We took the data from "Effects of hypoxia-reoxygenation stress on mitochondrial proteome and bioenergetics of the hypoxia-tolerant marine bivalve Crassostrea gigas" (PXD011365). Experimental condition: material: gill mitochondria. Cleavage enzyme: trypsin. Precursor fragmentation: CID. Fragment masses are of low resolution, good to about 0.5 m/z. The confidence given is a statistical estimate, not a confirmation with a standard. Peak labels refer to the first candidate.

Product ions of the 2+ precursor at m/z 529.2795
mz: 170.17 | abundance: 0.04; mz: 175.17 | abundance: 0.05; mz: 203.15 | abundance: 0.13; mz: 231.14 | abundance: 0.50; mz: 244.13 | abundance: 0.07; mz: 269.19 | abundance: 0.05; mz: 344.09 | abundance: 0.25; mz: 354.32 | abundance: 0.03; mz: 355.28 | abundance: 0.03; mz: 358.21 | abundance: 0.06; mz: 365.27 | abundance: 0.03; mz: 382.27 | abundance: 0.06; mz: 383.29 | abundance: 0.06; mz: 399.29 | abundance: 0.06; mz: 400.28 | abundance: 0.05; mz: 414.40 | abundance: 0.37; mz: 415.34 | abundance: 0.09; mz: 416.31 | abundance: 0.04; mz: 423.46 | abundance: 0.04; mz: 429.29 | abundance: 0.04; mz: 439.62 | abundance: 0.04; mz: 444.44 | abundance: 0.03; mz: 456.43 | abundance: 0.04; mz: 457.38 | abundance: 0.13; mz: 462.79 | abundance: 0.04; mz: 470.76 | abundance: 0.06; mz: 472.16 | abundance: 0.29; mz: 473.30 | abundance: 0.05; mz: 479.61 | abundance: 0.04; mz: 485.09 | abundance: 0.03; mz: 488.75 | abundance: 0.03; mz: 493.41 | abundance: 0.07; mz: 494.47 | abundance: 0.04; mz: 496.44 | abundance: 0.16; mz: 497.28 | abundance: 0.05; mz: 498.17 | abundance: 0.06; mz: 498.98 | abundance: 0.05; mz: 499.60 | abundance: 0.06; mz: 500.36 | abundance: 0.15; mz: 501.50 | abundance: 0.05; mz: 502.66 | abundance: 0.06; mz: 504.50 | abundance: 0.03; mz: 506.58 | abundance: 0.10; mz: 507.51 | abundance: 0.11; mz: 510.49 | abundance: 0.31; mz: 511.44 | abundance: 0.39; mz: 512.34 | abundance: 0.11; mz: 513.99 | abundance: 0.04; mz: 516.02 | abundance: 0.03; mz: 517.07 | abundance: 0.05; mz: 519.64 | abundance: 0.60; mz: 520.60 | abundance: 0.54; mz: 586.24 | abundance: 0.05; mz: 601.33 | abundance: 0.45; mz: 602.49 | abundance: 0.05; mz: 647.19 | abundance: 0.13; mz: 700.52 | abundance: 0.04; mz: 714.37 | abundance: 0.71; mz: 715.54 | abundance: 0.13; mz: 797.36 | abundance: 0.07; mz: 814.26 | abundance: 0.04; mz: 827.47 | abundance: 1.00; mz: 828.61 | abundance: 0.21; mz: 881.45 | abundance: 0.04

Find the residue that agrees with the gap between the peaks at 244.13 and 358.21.
They sit 114.08 apart, and that matches asparagine (N) (residue mass 114.04).

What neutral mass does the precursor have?
1056.544 Da, obtained as 2 × (m/z − 1.00728).

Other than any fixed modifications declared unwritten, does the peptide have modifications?
No modification to report.

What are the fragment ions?
  244.13 y2
  358.21 y3
  472.16 y4
  601.33 y5
  714.37 y6
  827.47 y7
  414.40 y7++
  231.14 b2
  344.09 b3
  457.38 b4
  586.24 b5
  797.36 b7-NH3
  203.15 a2
  429.29 a4
  473.30 y4 isotope
  602.49 y5 isotope
  715.54 y6 isotope
  828.61 y7 isotope

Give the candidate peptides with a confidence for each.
{"TEIIENNPK": "99%"}

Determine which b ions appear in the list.
b2, b3, b4 and b5.